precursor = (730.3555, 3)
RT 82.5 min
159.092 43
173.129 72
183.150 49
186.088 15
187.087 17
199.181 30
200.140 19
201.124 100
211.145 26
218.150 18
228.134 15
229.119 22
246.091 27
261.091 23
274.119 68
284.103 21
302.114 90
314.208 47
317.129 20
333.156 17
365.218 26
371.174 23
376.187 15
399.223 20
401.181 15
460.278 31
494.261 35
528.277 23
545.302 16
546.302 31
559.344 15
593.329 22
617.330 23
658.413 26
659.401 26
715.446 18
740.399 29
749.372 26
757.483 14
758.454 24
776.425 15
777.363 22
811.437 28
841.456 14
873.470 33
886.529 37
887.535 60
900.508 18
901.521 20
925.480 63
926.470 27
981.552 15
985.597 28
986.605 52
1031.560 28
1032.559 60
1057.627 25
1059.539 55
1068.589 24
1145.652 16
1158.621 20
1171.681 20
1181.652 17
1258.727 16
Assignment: PISTFAC(+57.02)MENINAFVEFAK [0.99]
Theoretical neutral mass: 2188.0333 Da; Cleavages seen: 11 of 18; Order not shown by the fragments: P1-I2, S3-T4, F5-A6, M8-I11, A18-K19
Ion assignments: 183.150 a(2) | 200.140 y(2)-H2O | 201.124 y(2)-NH3 | 211.145 b(2) | 218.150 y(2) | 333.156 internal NAF | 365.218 y(3) | 376.187 internal FVE | 399.223 b(4) | 494.261 y(4) | 528.277 b(5)-H2O | 593.329 y(5) | 617.330 b(6) | 740.399 y(6) | 777.363 b(7) | 811.437 y(7) | 925.480 y(8)

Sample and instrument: enzyme=trypsin. The fragments were produced by HCD.